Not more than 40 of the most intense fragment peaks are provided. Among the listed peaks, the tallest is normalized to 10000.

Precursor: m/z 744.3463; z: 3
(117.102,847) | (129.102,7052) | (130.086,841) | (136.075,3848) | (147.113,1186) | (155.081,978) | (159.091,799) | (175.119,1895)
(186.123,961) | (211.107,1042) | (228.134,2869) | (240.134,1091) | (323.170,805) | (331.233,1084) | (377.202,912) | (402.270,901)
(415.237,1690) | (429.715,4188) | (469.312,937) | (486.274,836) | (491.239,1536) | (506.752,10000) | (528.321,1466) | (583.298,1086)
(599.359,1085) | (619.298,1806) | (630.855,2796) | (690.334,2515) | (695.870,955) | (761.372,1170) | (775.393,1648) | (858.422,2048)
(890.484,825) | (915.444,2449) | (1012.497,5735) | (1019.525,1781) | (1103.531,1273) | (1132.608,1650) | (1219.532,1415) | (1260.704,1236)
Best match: GKNPWPSDSSYPGPAAQGC(cam)VR, very high
Molecular formula: C96H143N29O31S
Theoretical neutral mass: 2230.0226 Da
Precursor mass error: -2.5 ppm
Source protein: Chromatin remodeling regulator CECR2 (CECR2, Q9BXF3)
Position in protein: 1041-1061
Protein's organism: Homo sapiens
Stretches of unproven order: G1-K2, N3-W5, P6-Y11, G18-V20
What each peak is: 506.752 [y10++] | 1012.497 [y10] | 429.715 [y8++] | 136.075 [imm(Y)] | 690.334 [y6] | 915.444 [y9] | 858.422 [y8] | 175.119 [y1] | 619.298 [y5] | 491.239 [y4] | 1219.532 [b11] | 761.372 [y7] | 240.134 [int PAA] | 583.298 [b5] | 155.081 [int PG] | 186.123 [b2] | 323.170 [int PGPA] | 159.091 [imm(W)]

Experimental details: The sample is from Homo sapiens. Conditions of this sample: method: strong cation exchange fractionation; extract: strong cation exchange peptide fraction; fraction: SCX fraction 5. Enzyme used for proteolysis: trypsin. Peptides were fragmented with HCD.